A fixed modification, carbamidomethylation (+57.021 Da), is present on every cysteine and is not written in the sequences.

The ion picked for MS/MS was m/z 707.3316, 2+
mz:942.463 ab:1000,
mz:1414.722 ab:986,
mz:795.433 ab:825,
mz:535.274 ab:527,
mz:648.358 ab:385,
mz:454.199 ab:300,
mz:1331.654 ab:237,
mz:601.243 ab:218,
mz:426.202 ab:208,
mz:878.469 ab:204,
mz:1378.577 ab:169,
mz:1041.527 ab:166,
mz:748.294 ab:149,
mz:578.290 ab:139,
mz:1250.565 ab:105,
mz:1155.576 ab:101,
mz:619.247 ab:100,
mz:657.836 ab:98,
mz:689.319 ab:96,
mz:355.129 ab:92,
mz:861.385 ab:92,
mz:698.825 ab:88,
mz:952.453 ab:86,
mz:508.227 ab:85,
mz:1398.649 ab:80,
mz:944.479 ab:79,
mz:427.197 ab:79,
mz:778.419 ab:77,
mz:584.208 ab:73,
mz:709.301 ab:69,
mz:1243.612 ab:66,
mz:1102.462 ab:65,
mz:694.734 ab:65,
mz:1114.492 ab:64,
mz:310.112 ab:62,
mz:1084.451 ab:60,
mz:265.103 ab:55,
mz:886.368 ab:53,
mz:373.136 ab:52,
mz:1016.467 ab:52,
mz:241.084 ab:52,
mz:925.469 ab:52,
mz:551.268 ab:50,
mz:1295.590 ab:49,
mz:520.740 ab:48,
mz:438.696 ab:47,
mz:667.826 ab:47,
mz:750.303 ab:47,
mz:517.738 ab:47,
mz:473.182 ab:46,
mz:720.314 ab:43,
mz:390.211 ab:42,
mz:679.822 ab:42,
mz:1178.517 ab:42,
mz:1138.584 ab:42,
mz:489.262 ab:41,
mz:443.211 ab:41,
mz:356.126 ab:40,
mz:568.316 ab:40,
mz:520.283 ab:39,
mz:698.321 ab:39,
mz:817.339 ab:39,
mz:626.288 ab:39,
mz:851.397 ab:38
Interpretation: EENVM[Oxidation]FIETSAK, probability 0.99
Formula: C60H96N14O23S | Precursor error: -0.5 ppm | Explained intensity: 51% | Backbone bonds with an ion: 6 of 11 | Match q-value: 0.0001
Identified fragments: 241.084 [b2-18] | 355.129 [b3-18] | 373.136 [b3] | 454.199 [b4-18] | 508.227 [int NVM[Oxidation]F] | 535.274 [y5] | 578.290 [y10^2] | 619.247 [b5] | 648.358 [y6] | 698.825 [precursor-17^2] | 748.294 [b6-18] | 795.433 [y7] | 861.385 [b7-18] | 878.469 [y8-64] | 942.463 [y8] | 1041.527 [y9] | 1155.576 [y10] | 1178.517 [b10-18]

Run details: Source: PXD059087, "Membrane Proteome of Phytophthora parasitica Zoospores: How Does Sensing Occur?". Organism: Phytophthora nicotianae. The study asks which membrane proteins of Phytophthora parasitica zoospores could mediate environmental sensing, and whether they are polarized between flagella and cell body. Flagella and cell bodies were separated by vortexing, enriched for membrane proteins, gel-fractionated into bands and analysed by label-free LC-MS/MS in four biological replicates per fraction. Recorded for this sample: material: zoospore flagella membrane fraction; time: zoospore stage; medium: V8 liquid medium, then 2% water agar for 7 days, zoospores released in water; extract: membrane-enriched (Mem-PER), SDS-PAGE gel band in-gel tryptic digest. enzyme=trypsin. Acquisition was done on timsTOF Pro.